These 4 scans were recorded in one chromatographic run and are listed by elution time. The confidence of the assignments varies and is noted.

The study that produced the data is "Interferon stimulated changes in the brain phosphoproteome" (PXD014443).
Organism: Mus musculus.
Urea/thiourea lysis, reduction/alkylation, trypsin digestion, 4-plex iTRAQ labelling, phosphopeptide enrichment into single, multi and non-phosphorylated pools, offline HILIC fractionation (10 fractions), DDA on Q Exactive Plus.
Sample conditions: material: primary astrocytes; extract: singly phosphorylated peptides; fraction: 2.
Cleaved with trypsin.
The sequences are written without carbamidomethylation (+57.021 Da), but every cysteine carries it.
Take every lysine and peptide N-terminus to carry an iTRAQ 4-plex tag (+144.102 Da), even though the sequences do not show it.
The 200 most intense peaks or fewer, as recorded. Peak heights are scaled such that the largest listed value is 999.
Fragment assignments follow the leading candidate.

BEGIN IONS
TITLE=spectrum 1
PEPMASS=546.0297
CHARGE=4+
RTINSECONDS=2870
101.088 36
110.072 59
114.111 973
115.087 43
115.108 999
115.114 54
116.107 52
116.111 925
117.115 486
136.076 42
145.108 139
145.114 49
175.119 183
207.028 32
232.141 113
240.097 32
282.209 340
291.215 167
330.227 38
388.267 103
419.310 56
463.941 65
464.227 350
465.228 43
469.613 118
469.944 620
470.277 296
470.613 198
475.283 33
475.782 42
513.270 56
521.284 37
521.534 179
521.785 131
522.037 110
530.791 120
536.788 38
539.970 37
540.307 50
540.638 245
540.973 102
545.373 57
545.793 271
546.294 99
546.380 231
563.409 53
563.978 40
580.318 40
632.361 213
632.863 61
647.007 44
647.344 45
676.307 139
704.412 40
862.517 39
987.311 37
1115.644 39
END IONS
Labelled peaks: y1+ +K (291.215) | y2+ +K (563.409) | y2++ (282.209) | y5+ +PSD (862.517) | y6++ +S (475.283) | y9++ +GKE (704.412) | y9+++ (469.944) | y11+++ +PD (540.638) | b1+ +S (232.141) | y7-H2O++ (530.791) | b3-H3PO4+ (464.227) | b5-H3PO4+ (676.307) | prec-H3PO4++++ (521.534) | int. GK (330.227) | Imm-Y (136.076) | cleaved tag (145.108) | reporter (114.111) | reporter (115.108) | reporter (115.114) | reporter (116.107) | reporter (116.111) | reporter (117.115) | b3-H3PO4+ 13C (465.228) | y9+++ 13C (470.277) | y9+++ 13C2 (470.613) | prec-H3PO4++++ 13C (521.785) | prec-H3PO4++++ 13C2 (522.037) | y11+++ 13C (540.973)
Proposed peptides:
1) SYS[Phospho]PDGKESPSDKK [near certain, 98%]

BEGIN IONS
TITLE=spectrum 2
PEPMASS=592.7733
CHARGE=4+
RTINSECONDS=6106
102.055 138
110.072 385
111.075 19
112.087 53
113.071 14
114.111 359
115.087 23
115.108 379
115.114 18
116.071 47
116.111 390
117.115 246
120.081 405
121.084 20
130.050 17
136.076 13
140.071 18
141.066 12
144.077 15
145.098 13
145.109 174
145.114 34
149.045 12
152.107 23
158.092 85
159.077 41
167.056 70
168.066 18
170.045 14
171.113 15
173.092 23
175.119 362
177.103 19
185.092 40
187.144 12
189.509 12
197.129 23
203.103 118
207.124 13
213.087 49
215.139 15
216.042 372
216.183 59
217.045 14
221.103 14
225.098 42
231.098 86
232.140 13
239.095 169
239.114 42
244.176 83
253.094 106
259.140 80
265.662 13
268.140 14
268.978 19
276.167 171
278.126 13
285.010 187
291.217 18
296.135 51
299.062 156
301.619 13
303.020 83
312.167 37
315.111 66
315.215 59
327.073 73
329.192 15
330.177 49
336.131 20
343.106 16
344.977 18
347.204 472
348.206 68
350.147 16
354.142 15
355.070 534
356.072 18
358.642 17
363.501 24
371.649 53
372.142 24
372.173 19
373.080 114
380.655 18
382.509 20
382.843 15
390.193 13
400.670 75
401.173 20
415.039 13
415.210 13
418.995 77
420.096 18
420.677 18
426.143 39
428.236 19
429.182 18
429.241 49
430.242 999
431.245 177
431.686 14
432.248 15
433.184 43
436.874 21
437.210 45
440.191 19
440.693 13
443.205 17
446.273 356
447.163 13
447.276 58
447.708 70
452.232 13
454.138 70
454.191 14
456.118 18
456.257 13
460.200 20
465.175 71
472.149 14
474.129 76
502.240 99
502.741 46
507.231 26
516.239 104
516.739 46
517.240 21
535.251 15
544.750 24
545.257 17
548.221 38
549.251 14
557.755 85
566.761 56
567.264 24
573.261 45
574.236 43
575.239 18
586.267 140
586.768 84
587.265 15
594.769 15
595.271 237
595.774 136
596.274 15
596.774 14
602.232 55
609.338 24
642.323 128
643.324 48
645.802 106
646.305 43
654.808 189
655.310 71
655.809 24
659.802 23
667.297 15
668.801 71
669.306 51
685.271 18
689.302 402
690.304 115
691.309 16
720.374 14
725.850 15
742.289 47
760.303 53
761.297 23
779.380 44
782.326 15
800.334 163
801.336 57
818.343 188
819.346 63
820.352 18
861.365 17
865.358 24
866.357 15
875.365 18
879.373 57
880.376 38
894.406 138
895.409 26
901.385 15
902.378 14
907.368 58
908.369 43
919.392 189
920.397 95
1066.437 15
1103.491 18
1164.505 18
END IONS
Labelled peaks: y1+ +R (175.119) | y2+ +T (276.167) | y3+ +A (347.204) | y4+ +V (446.273) | y5+ +Y[Phospho] (689.302) | y6+ +E (818.343) | y7+ +T (919.392) | y7++ (460.200) | b1+ +V (244.176) | b2+ +A (315.215) | b3+ +D (430.242) | b5+ +PD (642.323) | b6+ +H (779.380) | b6++ (390.193) | b7+ +D (894.406) | b7++ (447.708) | b8++ +H (516.239) | b9++ +T (566.761) | b10++ +G (595.271) | b11++ +F (668.801) | y1-NH3+ (158.092) | y2-NH3+ (259.140) | y3-H2O+ (329.192) | y3-NH3+ (330.177) | y4-NH3+ (429.241) | y6-H2O+ (800.334) | y6-H2O++ (400.670) | y7-H2O+ (901.385) | b8-H2O++ (507.231) | b9-H2O++ (557.755) | b10-H2O++ (586.267) | b11-H2O++ (659.802) | a1+ (216.183) | int. TG-H2O (141.066) | int. AT-CO (145.098) | int. TG (159.077) | int. VA (171.113) | int. AT (173.092) | int. DP-CO (185.092) | int. LT-CO (187.144) | int. LT-H2O (197.129) | int. TE-CO (203.103) | int. DP (213.087) | int. LT (215.139) | int. HT-H2O (221.103) | int. DH-CO (225.098) | int. TE (231.098) | int. HT (239.114) | int. DH (253.094) | int. HTG-H2O (278.126) | int. HTG (296.135) | int. Y[Phospho]V-CO (315.111) | int. DHT-H2O (336.131) | int. Y[Phospho]V (343.106) | int. PDH (350.147) | int. DHT (354.142) | int. EY[Phospho]-H2O (355.070) | int. EY[Phospho] (373.080) | int. HTGF (443.205) | int. EY[Phospho]V-H2O (454.138) | int. TEY[Phospho]-H2O (456.118) | int. DPDH (465.175) | int. EY[Phospho]V (472.149) | int. TEY[Phospho] (474.129) | int. PDHDH (602.232) | Imm-E (102.055) | Imm-H (110.072) | Imm-R-NH3 (112.087) | Imm-F (120.081) | Imm-Y (136.076) | Imm-Y(ph) (216.042) | cleaved tag (145.109) | reporter (114.111) | reporter (115.108) | reporter (115.114) | reporter (116.111) | reporter (117.115) | Imm-H 13C (111.075) | Imm-F 13C (121.084) | Imm-Y(ph) 13C (217.045) | y3+ 13C (348.206) | int. EY[Phospho]-H2O 13C (356.072) | y6-H2O++ 13C (401.173) | b3+ 13C (431.245) | b3+ 13C2 (432.248) | y4+ 13C (447.276) | b8++ 13C (516.739) | b8++ 13C2 (517.240) | b9++ 13C (567.264) | b10-H2O++ 13C (586.768) | b10-H2O++ 13C2 (587.265) | b10++ 13C (595.774) | b10++ 13C2 (596.274) | b10++ 13C3 (596.774) | b5+ 13C (643.324) | b11++ 13C (669.306) | y5+ 13C (690.304) | y5+ 13C2 (691.309) | y6-H2O+ 13C (801.336) | y6+ 13C (819.346) | y6+ 13C2 (820.352) | b7+ 13C (895.409) | y7+ 13C (920.397)
Proposed peptides:
1) VADPDHDHTGFLTEY[Phospho]VATR [near certain, 99%]

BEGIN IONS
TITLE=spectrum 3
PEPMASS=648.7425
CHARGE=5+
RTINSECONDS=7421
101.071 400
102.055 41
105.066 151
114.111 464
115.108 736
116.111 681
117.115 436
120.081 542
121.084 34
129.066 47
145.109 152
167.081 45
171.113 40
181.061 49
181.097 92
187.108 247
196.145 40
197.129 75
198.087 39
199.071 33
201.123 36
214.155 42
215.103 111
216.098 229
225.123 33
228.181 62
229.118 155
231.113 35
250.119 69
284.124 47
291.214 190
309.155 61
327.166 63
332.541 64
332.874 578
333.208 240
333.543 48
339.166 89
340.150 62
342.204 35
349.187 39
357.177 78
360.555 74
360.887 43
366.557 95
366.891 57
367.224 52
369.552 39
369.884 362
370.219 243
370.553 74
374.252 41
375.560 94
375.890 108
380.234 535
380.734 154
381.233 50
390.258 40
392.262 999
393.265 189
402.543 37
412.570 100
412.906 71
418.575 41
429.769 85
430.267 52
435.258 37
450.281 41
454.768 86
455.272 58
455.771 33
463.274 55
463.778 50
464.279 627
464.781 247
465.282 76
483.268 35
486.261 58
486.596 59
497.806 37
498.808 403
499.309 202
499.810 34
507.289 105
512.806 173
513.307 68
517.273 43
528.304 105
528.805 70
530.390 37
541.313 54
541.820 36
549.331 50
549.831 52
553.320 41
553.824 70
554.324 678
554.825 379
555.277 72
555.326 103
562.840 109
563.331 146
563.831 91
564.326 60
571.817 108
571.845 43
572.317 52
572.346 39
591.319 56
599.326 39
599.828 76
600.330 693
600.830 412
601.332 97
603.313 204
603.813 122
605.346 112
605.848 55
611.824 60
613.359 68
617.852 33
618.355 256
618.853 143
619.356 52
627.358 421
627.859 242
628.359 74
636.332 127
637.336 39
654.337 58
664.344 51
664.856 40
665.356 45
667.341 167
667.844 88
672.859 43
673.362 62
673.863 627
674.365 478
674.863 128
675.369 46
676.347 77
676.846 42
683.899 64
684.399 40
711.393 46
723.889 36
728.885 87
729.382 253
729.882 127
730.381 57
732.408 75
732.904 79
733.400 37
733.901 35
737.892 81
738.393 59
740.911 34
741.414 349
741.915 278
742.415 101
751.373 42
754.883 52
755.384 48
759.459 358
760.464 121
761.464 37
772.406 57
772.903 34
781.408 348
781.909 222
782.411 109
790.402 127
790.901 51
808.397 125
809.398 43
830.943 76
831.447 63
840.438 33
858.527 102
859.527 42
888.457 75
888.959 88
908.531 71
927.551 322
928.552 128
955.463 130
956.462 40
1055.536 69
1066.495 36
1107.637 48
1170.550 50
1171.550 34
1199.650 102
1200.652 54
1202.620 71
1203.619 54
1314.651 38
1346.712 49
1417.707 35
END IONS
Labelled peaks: y1+ +K (291.214) | y2+ +T (392.262) | y3+ +D (507.289) | y4+ +E (636.332) | y5+ +K (908.531) | y5++ (454.768) | y6++ +F (528.304) | y7++ +S (571.817) | y8+ +G (1199.650) | y8++ (600.330) | y9+ +F (1346.712) | y9++ (673.863) | y10++ +Q (737.892) | y11++ +S (781.408) | y12++ +V (830.943) | y13++ +D (888.457) | b2+ +KL (530.390) | b5+ +GGD (759.459) | b5++ (380.234) | b6+ +V (858.527) | b6++ (429.769) | b10++ (676.347) | b12++ +ID (790.402) | y2-H2O+ (374.252) | y8-H2O++ (591.319) | y9-H2O++ (664.856) | y9-NH3++ (665.356) | y10-H2O++ (728.885) | y10-NH3++ (729.382) | y11-H2O++ (772.406) | b7-H3PO4+ (927.551) | b7-H3PO4++ (464.279) | b8-H3PO4++ (512.806) | b9-H3PO4++ (563.331) | b9-H2O++ (603.313) | b10-H3PO4++ (627.358) | b10-H2O++ (667.341) | b11-H3PO4++ (683.899) | b11-H2O++ (723.889) | b12-H3PO4++ (741.414) | int. LG (171.113) | int. VS (187.108) | int. SQ-H2O (198.087) | int. ID-CO (201.123) | int. DV (215.103) | int. SQ (216.098) | int. ID (229.118) | int. PTQ-H2O (309.155) | int. PTQ (327.166) | int. QID (357.177) | int. KED (517.273) | int. PTQID (555.277) | int. GSFK (564.326) | int. FKED (664.344) | Imm-Q (101.071) | Imm-E (102.055) | Imm-F (120.081) | cleaved tag (145.109) | reporter (114.111) | reporter (115.108) | reporter (116.111) | reporter (117.115) | Imm-F 13C (121.084) | b5++ 13C (380.734) | b5++ 13C2 (381.233) | y2+ 13C (393.265) | b6++ 13C (430.267) | y5++ 13C (455.272) | y5++ 13C2 (455.771) | b7-H3PO4++ 13C (464.781) | b7-H3PO4++ 13C2 (465.282) | b8-H3PO4++ 13C (513.307) | y6++ 13C (528.805) | b9-H3PO4++ 13C (563.831) | y7++ 13C (572.317) | y8++ 13C (600.830) | y8++ 13C2 (601.332) | b9-H2O++ 13C (603.813) | b10-H3PO4++ 13C (627.859) | b10-H3PO4++ 13C2 (628.359) | y4+ 13C (637.336) | b10-H2O++ 13C (667.844) | y9++ 13C (674.365) | y9++ 13C2 (674.863) | y9++ 13C3 (675.369) | b10++ 13C (676.846) | b11-H3PO4++ 13C (684.399) | y10-NH3++ 13C (729.882) | y10-NH3++ 13C2 (730.381) | y10++ 13C (738.393) | b12-H3PO4++ 13C (741.915) | b12-H3PO4++ 13C2 (742.415) | b5+ 13C (760.464) | b5+ 13C2 (761.464) | y11-H2O++ 13C (772.903) | y11++ 13C (781.909) | y11++ 13C2 (782.411) | b12++ 13C (790.901) | y12++ 13C (831.447) | b6+ 13C (859.527) | y13++ 13C (888.959) | b7-H3PO4+ 13C (928.552) | y8+ 13C (1200.652)
Proposed peptides:
1) KLGGDVS[Phospho]PTQIDVSQFGSFKEDTK [near certain, 99%]

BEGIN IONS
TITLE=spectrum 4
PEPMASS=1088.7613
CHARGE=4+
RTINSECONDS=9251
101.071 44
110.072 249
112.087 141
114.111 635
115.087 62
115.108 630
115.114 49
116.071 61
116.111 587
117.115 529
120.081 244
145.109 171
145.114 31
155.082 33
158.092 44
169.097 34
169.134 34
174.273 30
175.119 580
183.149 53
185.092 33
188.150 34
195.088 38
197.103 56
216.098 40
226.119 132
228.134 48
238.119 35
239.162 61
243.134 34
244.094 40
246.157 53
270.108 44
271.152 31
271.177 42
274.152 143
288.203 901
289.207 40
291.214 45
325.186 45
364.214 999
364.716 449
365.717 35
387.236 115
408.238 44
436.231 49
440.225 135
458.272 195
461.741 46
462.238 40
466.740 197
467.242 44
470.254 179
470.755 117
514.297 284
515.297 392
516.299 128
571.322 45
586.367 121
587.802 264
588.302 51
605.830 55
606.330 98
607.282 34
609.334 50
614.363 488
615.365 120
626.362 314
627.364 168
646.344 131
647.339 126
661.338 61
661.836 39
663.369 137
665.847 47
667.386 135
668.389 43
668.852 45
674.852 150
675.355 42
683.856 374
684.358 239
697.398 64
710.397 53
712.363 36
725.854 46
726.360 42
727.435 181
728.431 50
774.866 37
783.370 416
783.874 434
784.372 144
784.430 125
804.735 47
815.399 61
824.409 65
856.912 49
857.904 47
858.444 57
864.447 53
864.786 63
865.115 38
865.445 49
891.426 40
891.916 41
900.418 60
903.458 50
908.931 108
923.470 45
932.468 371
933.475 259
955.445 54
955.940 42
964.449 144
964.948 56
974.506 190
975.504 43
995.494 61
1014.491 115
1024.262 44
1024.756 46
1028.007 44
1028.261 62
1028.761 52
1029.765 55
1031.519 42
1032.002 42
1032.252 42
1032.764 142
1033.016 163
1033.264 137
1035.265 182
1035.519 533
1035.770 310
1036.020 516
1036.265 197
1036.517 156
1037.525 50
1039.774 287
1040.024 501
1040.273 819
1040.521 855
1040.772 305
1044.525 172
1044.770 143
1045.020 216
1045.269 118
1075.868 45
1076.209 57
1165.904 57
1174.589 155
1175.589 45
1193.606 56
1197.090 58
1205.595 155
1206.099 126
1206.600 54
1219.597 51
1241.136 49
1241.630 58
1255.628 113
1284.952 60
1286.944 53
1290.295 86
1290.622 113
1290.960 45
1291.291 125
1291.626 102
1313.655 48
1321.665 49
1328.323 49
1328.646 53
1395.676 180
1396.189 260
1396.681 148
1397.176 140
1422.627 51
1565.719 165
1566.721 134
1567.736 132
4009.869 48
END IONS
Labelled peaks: y1+ +R (175.119) | y2+ +L (288.203) | y4+ +PE (514.297) | y6++ +GR (364.214) | y8++ +PD (470.254) | y11++ +LGT (605.830) | b3+ +SGF (436.231) | b5+ +AR (663.369) | b8+ +PGD (932.468) | b8++ (466.740) | b10+ +LE (1174.589) | b10++ (587.802) | b11+ +F (1321.665) | b11++ (661.338) | b12++ +E (725.854) | b13+ +D (1565.719) | b13++ (783.370) | b14++ +F (856.912) | b15++ +S (900.418) | b16++ +Q (964.449) | b20++ (1205.595) | y1-NH3+ (158.092) | y2-NH3+ (271.177) | y6-NH3+ (710.397) | y8-NH3++ (461.741) | y13-H3PO4++ (683.856) | b2-H2O+ (271.152) | b5-NH3+ (646.344) | b13-NH3++ (774.866) | b15-NH3++ (891.916) | b16-H2O++ (955.445) | b20-NH3++ (1197.090) | b24-H3PO4++ (1395.676) | a3+ (408.238) | int. PG (155.082) | int. SQ (216.098) | int. QV (228.134) | int. LE (243.134) | int. PGD (270.108) | int. GRPE (440.225) | int. FSQV (462.238) | Imm-Q (101.071) | Imm-R-NH3 (112.087) | Imm-F (120.081) | cleaved tag (145.109) | reporter (114.111) | reporter (115.108) | reporter (115.114) | reporter (116.111) | reporter (117.115) | y2+ 13C (289.207) | y6++ 13C (364.716) | b8++ 13C (467.242) | y8++ 13C (470.755) | b10++ 13C (588.302) | b11++ 13C (661.836) | y13-H3PO4++ 13C (684.358) | b12++ 13C (726.360) | b13++ 13C (783.874) | b13++ 13C2 (784.372) | b8+ 13C (933.475) | b16-H2O++ 13C (955.940) | b16++ 13C (964.948) | b10+ 13C (1175.589) | b20++ 13C (1206.099) | b20++ 13C2 (1206.600) | b24-H3PO4++ 13C (1396.189) | b24-H3PO4++ 13C2 (1396.681) | b24-H3PO4++ 13C3 (1397.176) | b13+ 13C (1566.721) | b13+ 13C2 (1567.736)
Proposed peptides:
1) SGFARPGDLEFEDFSQVINRVPS[Phospho]DSS[Phospho]LGTPDGRPELR [toss-up, 55%]
2) SGFARPGDLEFEDFSQVINRVPS[Phospho]DS[Phospho]SLGTPDGRPELR [long shot, 25%]
3) SGFARPGDLEFEDFSQVINRVPS[Phospho]DSSLGT[Phospho]PDGRPELR [long shot, 10%]
The peaks do not settle the modification site.